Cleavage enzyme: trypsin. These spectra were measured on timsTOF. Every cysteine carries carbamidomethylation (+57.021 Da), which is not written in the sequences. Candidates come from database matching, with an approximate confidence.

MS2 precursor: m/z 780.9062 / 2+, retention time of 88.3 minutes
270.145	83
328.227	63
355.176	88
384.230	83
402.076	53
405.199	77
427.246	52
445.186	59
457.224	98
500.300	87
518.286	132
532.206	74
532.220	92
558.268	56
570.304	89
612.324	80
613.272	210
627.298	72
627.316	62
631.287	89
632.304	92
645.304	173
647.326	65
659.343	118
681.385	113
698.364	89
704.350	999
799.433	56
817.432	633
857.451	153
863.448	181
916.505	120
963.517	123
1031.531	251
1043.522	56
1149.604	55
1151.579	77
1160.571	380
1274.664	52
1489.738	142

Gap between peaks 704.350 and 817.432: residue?
Gap of 113.082 observed, consistent with residue mass 113.084 for leucine or isoleucine (L/I).

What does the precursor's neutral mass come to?
Computed: 1559.798 Da. Method: (m/z − 1.00728) × 2.

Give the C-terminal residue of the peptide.
Arginine, symbol R.

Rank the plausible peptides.
ISSLEDVLGELTER [99%]

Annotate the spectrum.
270.145,b3-H2O
405.199,y3
445.186,internal-SLED
457.224,internal-LEDV
518.286,y4
627.298,b6-H2O
645.304,b6
647.326,y5
704.350,y6
799.433,y7-H2O
817.432,y7
857.451,b8
916.505,y8
1031.531,y9
1043.522,b10
1160.571,y10